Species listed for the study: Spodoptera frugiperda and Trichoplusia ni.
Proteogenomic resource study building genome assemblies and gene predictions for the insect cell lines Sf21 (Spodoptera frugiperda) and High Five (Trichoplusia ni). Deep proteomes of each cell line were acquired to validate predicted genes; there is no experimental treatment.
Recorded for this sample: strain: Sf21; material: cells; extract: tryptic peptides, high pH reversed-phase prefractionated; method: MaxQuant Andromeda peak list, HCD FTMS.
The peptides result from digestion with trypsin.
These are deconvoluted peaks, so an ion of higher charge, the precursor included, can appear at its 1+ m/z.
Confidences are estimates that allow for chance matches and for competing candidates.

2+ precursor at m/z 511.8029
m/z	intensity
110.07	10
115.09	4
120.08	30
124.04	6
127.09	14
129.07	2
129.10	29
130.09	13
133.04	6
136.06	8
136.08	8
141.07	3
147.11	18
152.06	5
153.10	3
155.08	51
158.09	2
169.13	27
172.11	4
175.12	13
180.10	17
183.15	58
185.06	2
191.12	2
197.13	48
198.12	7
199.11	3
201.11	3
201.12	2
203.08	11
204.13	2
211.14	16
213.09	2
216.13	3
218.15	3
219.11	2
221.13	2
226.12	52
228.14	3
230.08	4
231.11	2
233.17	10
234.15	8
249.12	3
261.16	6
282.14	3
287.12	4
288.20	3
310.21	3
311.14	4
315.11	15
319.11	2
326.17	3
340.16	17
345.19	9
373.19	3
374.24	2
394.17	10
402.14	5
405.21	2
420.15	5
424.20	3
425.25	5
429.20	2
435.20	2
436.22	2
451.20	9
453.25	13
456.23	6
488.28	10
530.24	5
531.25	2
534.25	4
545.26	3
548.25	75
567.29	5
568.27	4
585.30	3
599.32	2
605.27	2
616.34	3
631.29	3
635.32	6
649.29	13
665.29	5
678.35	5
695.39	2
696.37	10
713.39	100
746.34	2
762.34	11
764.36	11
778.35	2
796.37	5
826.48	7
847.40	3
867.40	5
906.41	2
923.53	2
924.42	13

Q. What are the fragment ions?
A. 147.11 -> y1 +K, 261.16 -> y2 +N, 374.24 -> y3 +L, 488.28 -> y4 +N, 616.34 -> y5 +Q, 713.39 -> y6 +P, 826.48 -> y7 +I, 923.53 -> y8 +P, 197.13 -> b2 +VP, 310.21 -> b3 +I, 129.10 -> y1-18, 130.09 -> y1-17, 599.32 -> y5-17, 696.37 -> y6-17, 169.13 -> a2, 340.16 -> int PQN, 453.25 -> int IPQN, 567.29 -> int PQNLN

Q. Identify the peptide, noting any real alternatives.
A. VPIPQNLNK
Confidence: 99%

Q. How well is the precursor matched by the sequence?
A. The expected m/z is 511.8033, making the error -0.8 ppm.